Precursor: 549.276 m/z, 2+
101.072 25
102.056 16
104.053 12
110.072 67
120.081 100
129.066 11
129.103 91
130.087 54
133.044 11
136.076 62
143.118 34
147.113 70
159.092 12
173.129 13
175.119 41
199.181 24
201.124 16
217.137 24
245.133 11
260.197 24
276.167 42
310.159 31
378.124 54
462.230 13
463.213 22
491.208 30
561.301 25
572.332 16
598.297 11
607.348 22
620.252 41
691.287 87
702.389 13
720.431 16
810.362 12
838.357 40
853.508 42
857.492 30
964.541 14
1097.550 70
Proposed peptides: {"C(+39.99)PHIEAFLK": "75%"}
Measured neutral mass: 1096.537 Da
Interpreted peaks: 102.056 [imm(E)], 110.072 [imm(H)], 120.081 [imm(F)], 129.103 [y1-H2O], 130.087 [y1-NH3], 147.113 [y1], 260.197 [y2], 378.124 [b3], 463.213 [a4], 491.208 [b4], 607.348 [y5], 620.252 [b5], 691.287 [b6], 720.431 [y6], 810.362 [a7], 838.357 [b7], 857.492 [y7], 1097.550 [precursor]

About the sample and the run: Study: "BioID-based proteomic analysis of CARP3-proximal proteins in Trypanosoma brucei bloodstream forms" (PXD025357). Organism of origin: Trypanosoma brucei. Conditions of this sample: material: cells; time: bloodstream form. Proteins were proteolysed with trypsin. The instrument used was Q Exactive. Fragment m/z values are singly charged equivalents where a charge could be assigned, and as recorded otherwise.